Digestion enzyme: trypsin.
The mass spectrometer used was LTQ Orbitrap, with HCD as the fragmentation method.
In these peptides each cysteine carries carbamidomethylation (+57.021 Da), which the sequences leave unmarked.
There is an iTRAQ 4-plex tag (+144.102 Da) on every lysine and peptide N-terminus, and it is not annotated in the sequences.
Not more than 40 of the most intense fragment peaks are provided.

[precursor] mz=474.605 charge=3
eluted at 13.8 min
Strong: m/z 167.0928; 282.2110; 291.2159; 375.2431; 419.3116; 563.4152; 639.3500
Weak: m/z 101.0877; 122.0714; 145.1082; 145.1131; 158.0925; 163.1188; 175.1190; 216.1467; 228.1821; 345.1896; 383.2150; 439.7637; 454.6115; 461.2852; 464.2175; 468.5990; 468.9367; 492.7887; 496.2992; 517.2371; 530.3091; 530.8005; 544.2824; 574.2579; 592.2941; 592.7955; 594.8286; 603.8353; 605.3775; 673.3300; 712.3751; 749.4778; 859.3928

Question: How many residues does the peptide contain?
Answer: Its length is 9 residues.

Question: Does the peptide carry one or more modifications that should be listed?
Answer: None.

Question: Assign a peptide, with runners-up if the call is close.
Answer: AEQAEADKK
Probability correct: 0.99

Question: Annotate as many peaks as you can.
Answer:
  145.1082 cleaved tag
  216.1467 b(1)
  282.2110 y(2)(2+)
  291.2159 y(1)
  345.1896 b(2)
  375.2431 y(4)(2+)
  439.7637 y(5)(2+)
  468.5990 precursor-H2O(3+)
  468.9367 precursor-H2O(3+) iso1
  530.3091 y(7)-H2O(2+)
  530.8005 y(7)-NH3(2+)
  544.2824 b(4)
  563.4152 y(2)
  594.8286 y(8)-H2O(2+)
  603.8353 y(8)(2+)
  673.3300 b(5)
  749.4778 y(4)
  859.3928 b(7)

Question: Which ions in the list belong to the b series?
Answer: b1, b2, b4, b5 and b7.

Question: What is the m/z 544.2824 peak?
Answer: The identity of the m/z 544.2824 peak is b(4): the first 4 residues (AEQA), charge 1+.